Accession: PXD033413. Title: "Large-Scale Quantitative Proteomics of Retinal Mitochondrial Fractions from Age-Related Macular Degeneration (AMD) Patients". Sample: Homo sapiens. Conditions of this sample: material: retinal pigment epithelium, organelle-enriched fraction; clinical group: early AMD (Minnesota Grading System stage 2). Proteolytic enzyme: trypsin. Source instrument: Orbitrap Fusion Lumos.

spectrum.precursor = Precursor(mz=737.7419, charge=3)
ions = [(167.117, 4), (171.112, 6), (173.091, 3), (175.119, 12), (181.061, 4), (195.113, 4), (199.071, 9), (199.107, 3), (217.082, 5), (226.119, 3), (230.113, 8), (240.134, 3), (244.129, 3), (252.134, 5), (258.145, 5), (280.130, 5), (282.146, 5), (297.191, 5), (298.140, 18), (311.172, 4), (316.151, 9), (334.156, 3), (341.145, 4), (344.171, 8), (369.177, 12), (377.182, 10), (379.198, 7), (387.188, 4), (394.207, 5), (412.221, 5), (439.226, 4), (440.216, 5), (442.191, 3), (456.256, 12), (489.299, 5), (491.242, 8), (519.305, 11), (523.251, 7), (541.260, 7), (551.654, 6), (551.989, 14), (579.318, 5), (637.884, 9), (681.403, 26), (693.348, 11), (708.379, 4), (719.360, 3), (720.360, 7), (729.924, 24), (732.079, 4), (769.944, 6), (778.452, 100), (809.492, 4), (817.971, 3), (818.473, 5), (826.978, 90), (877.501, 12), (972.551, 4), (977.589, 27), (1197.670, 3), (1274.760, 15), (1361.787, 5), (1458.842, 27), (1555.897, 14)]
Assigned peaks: internal PP-CO at 167.117; internal VA at 171.112; internal AT at 173.091; y(1) at 175.119; internal PP at 195.113; b(2)-H2O at 199.071; internal TP at 199.107; b(2) at 217.082; internal AAT-H2O at 226.119; internal SVA-H2O at 240.134; internal AAT at 244.129; internal SVA at 258.145; internal PPS at 282.146; internal PAK at 297.191; b(3)-H2O at 298.140; b(3) at 316.151; b(4)-H2O at 369.177; internal PPPS at 379.198; b(4) at 387.188; y(4)-NH3 at 439.226; b(5)-H2O at 440.216; y(4) at 456.256; y(9)²⁺ at 489.299; b(6)-H2O at 541.260; y(12)²⁺ at 637.884; y(6) at 681.403; y(14)²⁺ at 729.924; y(15)-NH3²⁺ at 769.944; y(15)²⁺ at 778.452; y(7) at 809.492; y(16)-H2O²⁺ at 817.971; y(16)-H2O²⁺+i at 818.473; y(16)²⁺ at 826.978; y(17)²⁺ at 877.501; y(9) at 977.589; y(12) at 1274.760; y(13) at 1361.787; y(14) at 1458.842; y(15) at 1555.897
First choice: ESVAATPPPSPSLPAKPKPPSR
Confidence: firm, 99%
Mods: none; Elemental formula: C99H163N27O30; Precursor mass error: -0.9 ppm; Bonds covered: 14 of 21; Residues whose order the peaks leave open: E1-S2, P11-L13, P14-A15, P17-K18, P19-S21